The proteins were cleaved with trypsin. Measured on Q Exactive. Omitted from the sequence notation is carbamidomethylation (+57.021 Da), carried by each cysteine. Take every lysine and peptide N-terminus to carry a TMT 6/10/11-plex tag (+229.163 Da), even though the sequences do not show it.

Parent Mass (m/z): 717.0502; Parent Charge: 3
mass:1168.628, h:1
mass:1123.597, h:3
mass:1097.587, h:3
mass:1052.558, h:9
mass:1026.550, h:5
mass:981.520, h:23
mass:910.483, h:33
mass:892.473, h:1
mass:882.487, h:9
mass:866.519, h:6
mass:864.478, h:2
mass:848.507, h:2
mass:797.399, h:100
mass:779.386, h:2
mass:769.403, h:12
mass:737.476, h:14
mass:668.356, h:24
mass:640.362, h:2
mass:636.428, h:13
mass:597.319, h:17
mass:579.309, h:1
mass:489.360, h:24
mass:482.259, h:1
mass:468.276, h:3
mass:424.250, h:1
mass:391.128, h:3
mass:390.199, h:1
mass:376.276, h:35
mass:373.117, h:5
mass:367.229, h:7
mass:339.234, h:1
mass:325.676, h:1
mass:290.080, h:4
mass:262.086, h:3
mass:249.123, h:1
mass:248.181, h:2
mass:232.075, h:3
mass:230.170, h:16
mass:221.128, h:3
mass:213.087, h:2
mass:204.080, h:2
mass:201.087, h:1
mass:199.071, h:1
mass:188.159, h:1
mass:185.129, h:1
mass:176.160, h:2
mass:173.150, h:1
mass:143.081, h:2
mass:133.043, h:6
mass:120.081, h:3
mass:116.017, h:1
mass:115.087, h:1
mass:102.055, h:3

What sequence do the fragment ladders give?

The precursor at m/z 717.0502, charge 3+, has a neutral mass of 2148.129 Da.

Start at 19.018 (water plus a proton) and follow the y series from the C-terminus:
y1 376.276: +357.258 = K(+229.16)
y2 489.360: +113.084 = L/I
y3 636.428: +147.068 = F
y4 737.476: +101.048 = T
y5 866.519: +129.043 = E
y6 1026.550: +160.031 = C(+57.02)
y7 1097.587: +71.037 = A
y8 1168.628: +71.041 = A
Final y -> MH+: 980.51 = a stretch that the mass alone does not identify

b ladder (N-terminus first), start = proton (1.007):
b1 367.229: +366.222 = H with the terminal +229.16
b2 468.276: +101.047 = T
b3 597.319: +129.043 = E
b4 668.356: +71.037 = A
b5 797.399: +129.043 = E
b6 910.483: +113.084 = L/I
b7 981.520: +71.037 = A
b8 1052.558: +71.038 = A
b9 1123.597: +71.039 = A

The matched sequence, HTEAEIAAACETFLK, has a theoretical mass of 2148.129 Da. Telling L from I takes more than these masses.

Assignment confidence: 99%
Peaks accounted for:
  102.055 immonium E
  115.087 internal AA-CO
  120.081 immonium F
  133.043 immonium C(cam)
  143.081 internal AA
  185.129 internal IA
  201.087 internal EA
  204.080 internal AC-CO
  221.128 internal TF-CO
  230.170 cleaved tag
  232.075 internal AC
  249.123 internal TF
  262.086 internal CE-CO
  290.080 internal CE
  325.676 b4-H2O^2+
  339.234 a1
  367.229 b1
  373.117 internal CET-H2O
  376.276 y1
  390.199 b5-H2O^2+
  391.128 internal CET
  468.276 b2
  482.259 b7-H2O^2+
  489.360 y2
  579.309 b3-H2O
  597.319 b3
  636.428 y3
  640.362 a4
  668.356 b4
  737.476 y4
  769.403 a5
  779.386 b5-H2O
  797.399 b5
  848.507 y5-H2O
  866.519 y5
  882.487 a6
  892.473 b6-H2O
  910.483 b6
  981.520 b7
  1026.550 y6
  1052.558 b8
  1097.587 y7
  1123.597 b9
  1168.628 y8